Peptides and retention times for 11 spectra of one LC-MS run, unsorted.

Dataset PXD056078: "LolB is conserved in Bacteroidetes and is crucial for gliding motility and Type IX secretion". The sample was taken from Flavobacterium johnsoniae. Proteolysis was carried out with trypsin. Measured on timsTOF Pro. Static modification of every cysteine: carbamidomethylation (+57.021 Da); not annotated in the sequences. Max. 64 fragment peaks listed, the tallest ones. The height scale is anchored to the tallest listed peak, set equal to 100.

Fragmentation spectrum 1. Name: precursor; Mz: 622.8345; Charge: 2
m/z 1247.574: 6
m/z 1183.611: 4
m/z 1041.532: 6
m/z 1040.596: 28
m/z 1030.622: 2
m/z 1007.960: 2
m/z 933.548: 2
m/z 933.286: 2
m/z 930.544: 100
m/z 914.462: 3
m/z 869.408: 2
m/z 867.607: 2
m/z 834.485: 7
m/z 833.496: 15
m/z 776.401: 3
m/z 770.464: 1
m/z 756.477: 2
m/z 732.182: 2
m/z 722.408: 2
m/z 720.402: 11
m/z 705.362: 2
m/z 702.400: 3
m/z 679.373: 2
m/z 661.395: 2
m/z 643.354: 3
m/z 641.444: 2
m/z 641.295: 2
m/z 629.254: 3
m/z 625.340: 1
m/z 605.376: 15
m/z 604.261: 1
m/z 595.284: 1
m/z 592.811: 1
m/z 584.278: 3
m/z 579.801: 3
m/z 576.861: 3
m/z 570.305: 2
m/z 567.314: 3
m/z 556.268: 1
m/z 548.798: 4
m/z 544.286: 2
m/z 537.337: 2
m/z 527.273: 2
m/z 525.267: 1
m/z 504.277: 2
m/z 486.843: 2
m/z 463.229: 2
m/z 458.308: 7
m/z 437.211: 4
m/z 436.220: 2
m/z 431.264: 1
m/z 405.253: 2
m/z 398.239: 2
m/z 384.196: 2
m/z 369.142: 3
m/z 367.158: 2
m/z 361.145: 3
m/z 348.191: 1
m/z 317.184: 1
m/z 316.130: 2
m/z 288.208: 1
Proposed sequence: ADQPLDFGLIR
Confidence: 99%
Assignments:
mz,ion
288.208,y2
431.264,internal-FGLI
458.308,y4
525.267,b5
605.376,y5
702.400,y6-H2O
720.402,y6
833.496,y7
930.544,y8
1040.596,y9-H2O
Elution time: 44.2 minutes

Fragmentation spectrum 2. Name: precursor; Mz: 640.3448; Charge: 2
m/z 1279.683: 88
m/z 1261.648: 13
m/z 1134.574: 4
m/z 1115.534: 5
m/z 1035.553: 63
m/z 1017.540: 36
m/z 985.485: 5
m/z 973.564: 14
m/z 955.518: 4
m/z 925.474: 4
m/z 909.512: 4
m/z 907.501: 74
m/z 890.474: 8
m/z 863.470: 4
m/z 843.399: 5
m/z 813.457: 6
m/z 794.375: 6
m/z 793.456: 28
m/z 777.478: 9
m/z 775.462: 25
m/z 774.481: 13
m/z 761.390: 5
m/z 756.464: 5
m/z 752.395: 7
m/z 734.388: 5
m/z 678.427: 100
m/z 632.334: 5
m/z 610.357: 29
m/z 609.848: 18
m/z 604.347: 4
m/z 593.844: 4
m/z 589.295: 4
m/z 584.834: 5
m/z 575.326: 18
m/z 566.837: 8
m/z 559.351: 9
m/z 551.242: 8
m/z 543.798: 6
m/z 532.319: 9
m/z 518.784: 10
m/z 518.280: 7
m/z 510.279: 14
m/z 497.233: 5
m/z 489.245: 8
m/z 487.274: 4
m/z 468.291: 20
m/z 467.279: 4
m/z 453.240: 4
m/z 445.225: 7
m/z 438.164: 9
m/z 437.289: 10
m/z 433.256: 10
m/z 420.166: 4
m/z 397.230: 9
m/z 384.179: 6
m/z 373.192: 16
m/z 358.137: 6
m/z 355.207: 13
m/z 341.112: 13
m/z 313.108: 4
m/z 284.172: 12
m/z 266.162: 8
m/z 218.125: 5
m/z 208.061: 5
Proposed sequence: MLQNDPLLAHK
Confidence: 99%
Assignments:
mz,ion
266.162,y2-H2O
284.172,y2
355.207,y3
358.137,internal-QND
373.192,b3
397.230,y7++
468.291,y4
518.280,y9++
532.319,internal-PLLAH
678.427,y6
793.456,y7
890.474,y8-NH3
907.501,y8
925.474,b8
1017.540,y9-H2O
1035.553,y9
1279.683,parent
Elution time: 26.4 minutes

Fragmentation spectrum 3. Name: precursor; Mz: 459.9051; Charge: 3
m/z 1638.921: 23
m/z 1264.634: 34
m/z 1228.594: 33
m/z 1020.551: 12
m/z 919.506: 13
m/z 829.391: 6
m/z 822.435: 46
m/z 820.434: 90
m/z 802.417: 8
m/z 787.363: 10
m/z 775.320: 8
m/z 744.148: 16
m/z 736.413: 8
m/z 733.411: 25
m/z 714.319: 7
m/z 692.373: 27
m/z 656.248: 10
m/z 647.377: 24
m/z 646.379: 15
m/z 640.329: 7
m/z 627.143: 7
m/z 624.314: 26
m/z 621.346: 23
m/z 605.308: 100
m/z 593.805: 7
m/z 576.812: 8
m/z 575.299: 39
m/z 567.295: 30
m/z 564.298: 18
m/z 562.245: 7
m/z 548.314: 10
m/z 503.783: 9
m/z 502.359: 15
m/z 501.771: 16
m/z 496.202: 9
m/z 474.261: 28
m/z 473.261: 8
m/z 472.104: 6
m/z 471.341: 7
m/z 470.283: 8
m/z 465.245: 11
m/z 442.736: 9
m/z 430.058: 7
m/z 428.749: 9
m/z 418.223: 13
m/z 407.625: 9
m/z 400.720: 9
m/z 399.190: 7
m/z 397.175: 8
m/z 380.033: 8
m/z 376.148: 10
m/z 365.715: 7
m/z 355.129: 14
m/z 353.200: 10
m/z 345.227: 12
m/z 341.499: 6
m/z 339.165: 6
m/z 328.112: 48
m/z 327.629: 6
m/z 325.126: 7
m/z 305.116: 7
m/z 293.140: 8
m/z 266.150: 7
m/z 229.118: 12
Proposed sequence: LDETVSKMEAVR
Confidence: 99%
Assignments:
mz,ion
229.118,b2
345.227,y3
474.261,y4
501.771,y9-H2O++
575.299,y10++
605.308,y5
733.411,y6
802.417,y7-H2O
820.434,y7
919.506,y8
1020.551,y9
1264.634,y11
Elution time: 22.8 minutes

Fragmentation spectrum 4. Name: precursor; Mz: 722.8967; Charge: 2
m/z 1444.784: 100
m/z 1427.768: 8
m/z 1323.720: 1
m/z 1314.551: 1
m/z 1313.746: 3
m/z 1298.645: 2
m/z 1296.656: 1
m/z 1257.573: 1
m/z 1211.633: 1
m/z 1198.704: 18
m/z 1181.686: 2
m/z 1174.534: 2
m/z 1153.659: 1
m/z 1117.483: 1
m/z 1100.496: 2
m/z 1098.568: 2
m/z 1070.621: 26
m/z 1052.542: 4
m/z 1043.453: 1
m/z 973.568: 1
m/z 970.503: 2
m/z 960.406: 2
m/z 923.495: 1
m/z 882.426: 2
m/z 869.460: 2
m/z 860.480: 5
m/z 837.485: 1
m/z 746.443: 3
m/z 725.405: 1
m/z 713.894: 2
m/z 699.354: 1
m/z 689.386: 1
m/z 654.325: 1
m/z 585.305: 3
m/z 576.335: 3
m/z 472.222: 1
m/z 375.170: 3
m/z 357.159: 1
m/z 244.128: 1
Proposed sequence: MDKPINGITQISK
Confidence: 99%
Assignments:
mz,ion
357.159,b3-H2O
375.170,b3
472.222,b4
576.335,y5
585.305,b5
699.354,b6
713.894,parent-H2O++
746.443,y7
860.480,y8
869.460,b8
970.503,b9
973.568,y9
1070.621,y10
1098.568,b10
1181.686,y11-NH3
1198.704,y11
1211.633,b11
1313.746,y12
1444.784,parent
Elution time: 25.6 minutes

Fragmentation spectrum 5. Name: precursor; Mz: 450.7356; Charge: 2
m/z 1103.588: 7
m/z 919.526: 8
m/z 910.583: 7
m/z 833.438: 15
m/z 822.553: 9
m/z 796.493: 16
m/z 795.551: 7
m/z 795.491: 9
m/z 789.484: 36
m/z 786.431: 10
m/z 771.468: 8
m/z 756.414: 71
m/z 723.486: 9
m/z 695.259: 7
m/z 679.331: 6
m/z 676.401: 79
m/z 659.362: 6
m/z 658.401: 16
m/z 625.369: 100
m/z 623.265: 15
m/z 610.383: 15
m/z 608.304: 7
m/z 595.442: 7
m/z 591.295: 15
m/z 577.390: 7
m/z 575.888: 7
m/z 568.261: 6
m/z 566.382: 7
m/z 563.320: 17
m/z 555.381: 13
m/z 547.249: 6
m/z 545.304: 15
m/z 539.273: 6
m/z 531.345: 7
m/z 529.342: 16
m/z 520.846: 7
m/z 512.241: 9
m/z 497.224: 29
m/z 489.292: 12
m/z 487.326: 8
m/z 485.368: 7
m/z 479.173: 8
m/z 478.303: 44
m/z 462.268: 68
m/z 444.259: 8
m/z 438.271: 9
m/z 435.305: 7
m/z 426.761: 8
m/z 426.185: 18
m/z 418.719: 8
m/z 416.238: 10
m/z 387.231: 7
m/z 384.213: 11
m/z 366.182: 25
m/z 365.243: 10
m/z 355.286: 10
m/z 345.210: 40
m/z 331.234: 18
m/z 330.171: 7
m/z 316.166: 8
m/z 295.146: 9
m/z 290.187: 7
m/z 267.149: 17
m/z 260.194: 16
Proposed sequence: GSMFFAIK
Confidence: 99%
Assignments:
mz,ion
260.194,y2
331.234,y3
366.182,internal-FFA
426.185,internal-MFF
478.303,y4
497.224,internal-MFFA
623.265,b6-H2O
625.369,y5
756.414,y6
Elution time: 40.1 minutes

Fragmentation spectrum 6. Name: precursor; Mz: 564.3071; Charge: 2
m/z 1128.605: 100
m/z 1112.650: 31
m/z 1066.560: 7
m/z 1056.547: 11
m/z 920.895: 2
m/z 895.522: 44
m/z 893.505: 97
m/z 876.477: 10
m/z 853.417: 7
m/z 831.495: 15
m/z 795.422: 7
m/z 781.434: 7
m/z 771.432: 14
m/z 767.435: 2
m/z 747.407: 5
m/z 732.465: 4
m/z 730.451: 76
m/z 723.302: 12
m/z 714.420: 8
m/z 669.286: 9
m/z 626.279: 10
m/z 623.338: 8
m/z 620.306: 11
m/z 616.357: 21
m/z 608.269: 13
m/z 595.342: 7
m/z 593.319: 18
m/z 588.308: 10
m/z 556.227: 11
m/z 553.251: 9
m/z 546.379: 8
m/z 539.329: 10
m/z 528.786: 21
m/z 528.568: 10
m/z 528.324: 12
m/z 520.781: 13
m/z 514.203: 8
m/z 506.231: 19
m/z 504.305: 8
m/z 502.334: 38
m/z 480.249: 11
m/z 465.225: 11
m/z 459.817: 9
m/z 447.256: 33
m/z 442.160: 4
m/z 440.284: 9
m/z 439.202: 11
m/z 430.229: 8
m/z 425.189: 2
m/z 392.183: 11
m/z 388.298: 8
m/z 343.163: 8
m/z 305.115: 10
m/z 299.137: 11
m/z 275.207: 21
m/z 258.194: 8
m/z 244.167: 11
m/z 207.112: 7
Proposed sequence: AYYDLNIKK
Confidence: 99%
Assignments:
mz,ion
207.112,a2
275.207,y2
343.163,internal-DLN
392.183,internal-YDL
442.160,internal-YYD
447.256,y7++
502.334,y4
528.786,y8++
608.269,b5-H2O
626.279,b5
723.302,b6-NH3
730.451,y6
853.417,b7
876.477,y7-NH3
893.505,y7
Elution time: 24.3 minutes

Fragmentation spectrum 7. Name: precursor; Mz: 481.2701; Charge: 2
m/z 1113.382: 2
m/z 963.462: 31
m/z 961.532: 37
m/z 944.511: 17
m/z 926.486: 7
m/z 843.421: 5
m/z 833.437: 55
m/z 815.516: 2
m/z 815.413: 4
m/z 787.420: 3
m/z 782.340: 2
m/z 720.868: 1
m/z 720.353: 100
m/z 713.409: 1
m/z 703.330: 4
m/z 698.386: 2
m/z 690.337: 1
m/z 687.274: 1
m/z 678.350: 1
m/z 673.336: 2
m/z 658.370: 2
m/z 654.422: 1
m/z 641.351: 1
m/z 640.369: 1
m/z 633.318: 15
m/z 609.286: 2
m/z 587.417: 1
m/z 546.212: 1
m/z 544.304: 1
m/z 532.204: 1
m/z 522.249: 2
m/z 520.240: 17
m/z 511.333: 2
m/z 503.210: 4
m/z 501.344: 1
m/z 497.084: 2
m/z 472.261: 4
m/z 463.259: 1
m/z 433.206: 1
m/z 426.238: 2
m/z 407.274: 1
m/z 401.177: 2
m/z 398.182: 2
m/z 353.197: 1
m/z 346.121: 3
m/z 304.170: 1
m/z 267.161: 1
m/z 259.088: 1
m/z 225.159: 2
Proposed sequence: KLSLSEER
Confidence: 99%
Assignments:
mz,ion
225.159,b2-NH3
433.206,y3
472.261,parent-H2O++
503.210,y4-NH3
511.333,b5-H2O
520.240,y4
633.318,y5
640.369,b6-H2O
641.351,b6-NH3
658.370,b6
703.330,y6-NH3
720.353,y6
787.420,b7
815.413,y7-H2O
833.437,y7
961.532,parent
Elution time: 14.4 minutes

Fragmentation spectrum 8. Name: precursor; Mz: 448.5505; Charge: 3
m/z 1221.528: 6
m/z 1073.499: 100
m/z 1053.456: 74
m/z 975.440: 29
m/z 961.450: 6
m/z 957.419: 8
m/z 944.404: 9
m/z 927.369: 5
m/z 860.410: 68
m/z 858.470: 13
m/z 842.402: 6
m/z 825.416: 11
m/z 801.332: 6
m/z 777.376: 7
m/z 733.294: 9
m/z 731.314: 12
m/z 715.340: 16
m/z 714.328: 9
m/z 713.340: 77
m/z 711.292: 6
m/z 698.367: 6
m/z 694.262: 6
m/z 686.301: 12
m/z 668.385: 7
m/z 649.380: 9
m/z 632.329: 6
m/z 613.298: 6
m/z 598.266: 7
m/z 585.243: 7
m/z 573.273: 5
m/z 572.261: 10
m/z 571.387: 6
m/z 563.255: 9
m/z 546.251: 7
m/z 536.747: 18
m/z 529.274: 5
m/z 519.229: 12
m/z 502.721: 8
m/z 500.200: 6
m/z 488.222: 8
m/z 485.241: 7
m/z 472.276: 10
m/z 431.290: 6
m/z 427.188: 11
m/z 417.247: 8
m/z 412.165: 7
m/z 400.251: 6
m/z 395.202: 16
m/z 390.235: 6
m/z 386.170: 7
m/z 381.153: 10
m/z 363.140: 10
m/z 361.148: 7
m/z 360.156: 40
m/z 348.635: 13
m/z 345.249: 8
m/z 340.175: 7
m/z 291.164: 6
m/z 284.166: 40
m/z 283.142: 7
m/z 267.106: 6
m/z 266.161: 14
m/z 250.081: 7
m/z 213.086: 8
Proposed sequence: ISAPDFWNEHK
Confidence: 99%
Assignments:
mz,ion
266.161,y2-H2O
360.156,internal-PDF
363.140,internal-NEH-H2O
381.153,internal-NEH
395.202,y3-H2O
488.222,y7++
536.747,y8++
563.255,y9-H2O++
572.261,y9++
613.298,b6-H2O
713.340,y5
842.402,y6-H2O
860.410,y6
957.419,y7-H2O
975.440,y7
Elution time: 33.2 minutes

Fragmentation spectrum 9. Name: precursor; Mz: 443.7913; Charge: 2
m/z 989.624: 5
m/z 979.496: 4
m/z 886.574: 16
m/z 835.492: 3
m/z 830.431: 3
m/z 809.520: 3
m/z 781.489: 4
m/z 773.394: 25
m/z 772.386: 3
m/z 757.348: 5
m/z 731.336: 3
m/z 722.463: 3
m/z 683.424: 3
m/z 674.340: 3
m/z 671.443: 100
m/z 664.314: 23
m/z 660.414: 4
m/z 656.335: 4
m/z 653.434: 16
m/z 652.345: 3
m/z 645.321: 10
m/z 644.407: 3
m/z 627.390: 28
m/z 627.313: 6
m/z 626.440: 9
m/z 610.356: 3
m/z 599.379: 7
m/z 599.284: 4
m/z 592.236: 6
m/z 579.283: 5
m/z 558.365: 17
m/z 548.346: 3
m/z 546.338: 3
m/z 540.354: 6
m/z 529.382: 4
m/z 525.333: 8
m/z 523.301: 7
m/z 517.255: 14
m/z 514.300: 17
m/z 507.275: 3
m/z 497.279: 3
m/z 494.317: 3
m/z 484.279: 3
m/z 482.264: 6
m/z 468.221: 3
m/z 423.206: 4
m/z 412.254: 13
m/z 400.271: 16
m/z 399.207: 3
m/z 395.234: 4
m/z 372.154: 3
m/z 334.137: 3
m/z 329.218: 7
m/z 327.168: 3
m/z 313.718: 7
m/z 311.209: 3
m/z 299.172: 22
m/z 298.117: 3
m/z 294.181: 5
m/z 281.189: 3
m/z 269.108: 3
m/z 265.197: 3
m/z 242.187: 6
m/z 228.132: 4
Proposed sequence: SKLNALLK
Confidence: 99%
Assignments:
mz,ion
242.187,y2-H2O
299.172,internal-LNA
311.209,b3-H2O
329.218,b3
400.271,y7++
412.254,internal-LNAL
497.279,b5-NH3
514.300,b5
558.365,y5
610.356,b6-NH3
627.390,b6
671.443,y6
722.463,b7-H2O
886.574,parent
Elution time: 22.5 minutes

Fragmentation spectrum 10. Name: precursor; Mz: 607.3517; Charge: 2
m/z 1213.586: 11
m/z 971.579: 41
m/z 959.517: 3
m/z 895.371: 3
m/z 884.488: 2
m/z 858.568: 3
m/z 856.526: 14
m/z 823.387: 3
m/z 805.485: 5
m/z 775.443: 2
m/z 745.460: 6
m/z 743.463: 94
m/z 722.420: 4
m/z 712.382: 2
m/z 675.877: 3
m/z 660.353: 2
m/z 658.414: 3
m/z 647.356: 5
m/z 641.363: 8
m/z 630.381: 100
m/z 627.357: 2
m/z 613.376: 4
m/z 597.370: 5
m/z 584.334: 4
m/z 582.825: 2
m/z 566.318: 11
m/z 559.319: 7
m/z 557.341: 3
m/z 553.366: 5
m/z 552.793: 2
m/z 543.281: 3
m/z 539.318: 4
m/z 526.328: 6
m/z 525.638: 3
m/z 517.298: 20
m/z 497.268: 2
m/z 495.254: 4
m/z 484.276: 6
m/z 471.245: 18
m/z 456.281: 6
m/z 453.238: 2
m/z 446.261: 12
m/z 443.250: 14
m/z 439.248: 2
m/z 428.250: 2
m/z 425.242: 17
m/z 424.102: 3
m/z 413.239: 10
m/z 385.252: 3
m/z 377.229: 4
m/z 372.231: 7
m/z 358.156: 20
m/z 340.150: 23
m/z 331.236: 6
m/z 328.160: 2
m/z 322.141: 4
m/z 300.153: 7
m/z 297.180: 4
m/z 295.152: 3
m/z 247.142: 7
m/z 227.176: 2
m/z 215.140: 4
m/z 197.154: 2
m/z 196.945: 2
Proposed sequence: ELDIIIADLAK
Confidence: 99%
Assignments:
mz,ion
215.140,a2
227.176,internal-II
300.153,internal-IAD
331.236,y3
340.150,b3-H2O
358.156,b3
372.231,y7++
413.239,internal-IIAD
428.250,y4-H2O
443.250,a4
446.261,y4
453.238,b4-H2O
471.245,b4
517.298,y5
566.318,b5-H2O
584.334,b5
630.381,y6
743.463,y7
971.579,y9
Elution time: 50.7 minutes

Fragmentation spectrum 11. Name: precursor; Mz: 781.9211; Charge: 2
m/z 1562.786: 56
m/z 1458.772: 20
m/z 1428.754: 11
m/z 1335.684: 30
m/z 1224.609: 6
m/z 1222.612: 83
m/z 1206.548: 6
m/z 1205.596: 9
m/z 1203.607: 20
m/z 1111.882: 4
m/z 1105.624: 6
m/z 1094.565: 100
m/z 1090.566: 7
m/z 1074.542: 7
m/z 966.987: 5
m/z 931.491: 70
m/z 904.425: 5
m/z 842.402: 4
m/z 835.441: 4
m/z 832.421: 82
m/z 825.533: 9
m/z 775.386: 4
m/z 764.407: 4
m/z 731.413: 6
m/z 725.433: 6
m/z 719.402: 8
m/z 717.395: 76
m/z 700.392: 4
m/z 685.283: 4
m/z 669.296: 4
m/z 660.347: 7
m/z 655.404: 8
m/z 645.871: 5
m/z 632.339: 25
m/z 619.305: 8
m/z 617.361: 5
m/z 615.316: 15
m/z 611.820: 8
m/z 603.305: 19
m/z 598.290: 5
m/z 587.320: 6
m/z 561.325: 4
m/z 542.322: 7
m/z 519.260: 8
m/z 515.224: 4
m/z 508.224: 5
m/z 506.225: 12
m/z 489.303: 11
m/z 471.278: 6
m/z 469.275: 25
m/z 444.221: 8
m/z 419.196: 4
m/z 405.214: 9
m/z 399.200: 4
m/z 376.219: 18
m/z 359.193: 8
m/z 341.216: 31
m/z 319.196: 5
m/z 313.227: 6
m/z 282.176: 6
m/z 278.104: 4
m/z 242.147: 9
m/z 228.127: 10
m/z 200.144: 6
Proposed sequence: NLIQYVDPMIGTAK
Confidence: 99%
Assignments:
mz,ion
313.227,a3
319.196,y3
341.216,b3
359.193,y4-NH3
376.219,y4
405.214,internal-IQY
469.275,b4
489.303,y5
506.225,internal-QYVD
603.305,y11-NH3++
611.820,y11++
615.316,b5-NH3
632.339,b5
717.395,y7
731.413,b6
832.421,y8
931.491,y9
1074.542,b9
1094.565,y10
1205.596,y11-NH3
1222.612,y11
1335.684,y12
Elution time: 47.3 minutes